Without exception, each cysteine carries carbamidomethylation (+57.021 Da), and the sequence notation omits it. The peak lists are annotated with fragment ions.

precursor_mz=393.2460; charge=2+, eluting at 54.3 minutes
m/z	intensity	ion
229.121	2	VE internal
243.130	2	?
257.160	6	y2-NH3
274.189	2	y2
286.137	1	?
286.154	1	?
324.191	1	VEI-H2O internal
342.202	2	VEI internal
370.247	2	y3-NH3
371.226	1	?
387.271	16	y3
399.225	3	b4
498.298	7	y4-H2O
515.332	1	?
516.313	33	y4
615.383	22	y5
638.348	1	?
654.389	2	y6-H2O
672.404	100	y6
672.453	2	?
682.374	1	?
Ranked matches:
- LGVEIVR, 99%
Mods: none | Monoisotopic mass: 784.4807 Da | Precursor mass error: -4.1 ppm | Share of listed intensity explained: 95% | Bonds covered: 5 of 6 | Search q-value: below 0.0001 | Protein match: Heat shock protein 60, mitochondrial (hsp60, Q09864) | Residues: 470-476

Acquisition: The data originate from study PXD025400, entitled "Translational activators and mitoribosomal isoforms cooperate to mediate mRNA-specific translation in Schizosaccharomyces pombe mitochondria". This one is from Schizosaccharomyces pombe 927. Recorded for this sample: material: mitochondria; extract: anti-cMyc immunoprecipitate. The peptides result from digestion with trypsin. Instrument = timsTOF Pro.